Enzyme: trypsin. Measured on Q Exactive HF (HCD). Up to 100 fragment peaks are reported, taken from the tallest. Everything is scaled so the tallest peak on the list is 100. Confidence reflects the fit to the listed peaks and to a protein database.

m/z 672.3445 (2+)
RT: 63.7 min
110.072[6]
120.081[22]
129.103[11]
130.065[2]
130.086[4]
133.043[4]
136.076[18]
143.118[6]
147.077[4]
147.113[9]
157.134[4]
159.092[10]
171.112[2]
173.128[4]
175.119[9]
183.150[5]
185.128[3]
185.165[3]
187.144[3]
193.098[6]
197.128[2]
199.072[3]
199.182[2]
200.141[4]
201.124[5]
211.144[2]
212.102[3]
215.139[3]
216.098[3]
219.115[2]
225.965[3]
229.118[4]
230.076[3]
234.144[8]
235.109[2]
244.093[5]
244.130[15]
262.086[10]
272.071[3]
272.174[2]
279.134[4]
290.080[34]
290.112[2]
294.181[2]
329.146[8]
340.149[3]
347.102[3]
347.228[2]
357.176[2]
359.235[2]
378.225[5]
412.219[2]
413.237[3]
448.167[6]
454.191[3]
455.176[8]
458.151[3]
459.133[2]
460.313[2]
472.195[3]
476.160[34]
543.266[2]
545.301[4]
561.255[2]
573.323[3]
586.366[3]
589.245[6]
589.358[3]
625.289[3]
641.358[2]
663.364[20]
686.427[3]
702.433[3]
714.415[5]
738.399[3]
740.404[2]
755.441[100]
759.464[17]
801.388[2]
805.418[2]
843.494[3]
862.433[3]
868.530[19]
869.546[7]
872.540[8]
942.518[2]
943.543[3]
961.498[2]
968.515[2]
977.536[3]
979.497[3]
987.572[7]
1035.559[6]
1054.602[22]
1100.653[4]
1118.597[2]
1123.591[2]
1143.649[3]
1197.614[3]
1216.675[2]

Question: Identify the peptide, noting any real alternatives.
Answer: C[Carbamidomethyl]EWLPLGELAR
Confidence: confident, 99%

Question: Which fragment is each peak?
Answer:
- 175.119: y1
- 359.235: y3
- 545.301: y5
- 755.441: y7
- 378.225: y7²⁺
- 868.530: y8
- 1054.602: y9
- 290.080: b2
- 476.160: b3
- 589.245: b4
- 641.358: y6-NH3
- 272.071: b2-H2O
- 458.151: b3-H2O
- 133.043: a1
- 262.086: a2
- 448.167: a3
- 143.118: internal LG-CO
- 157.134: internal LA-CO
- 171.112: internal LG
- 183.150: internal LP-CO
- 185.128: internal LA
- 211.144: internal LP
- 413.237: internal LGEL
- 159.092: imm(W)
Apparently also in the isolation window: QDLDLGLELISK (2+, m/z 672.37): y1 147.113, y2 234.144, b2 244.093, y3 347.228, b3 357.176, y4 460.313, y5 589.358, y7 759.464, y8 872.540, y9 987.572, y10 1100.653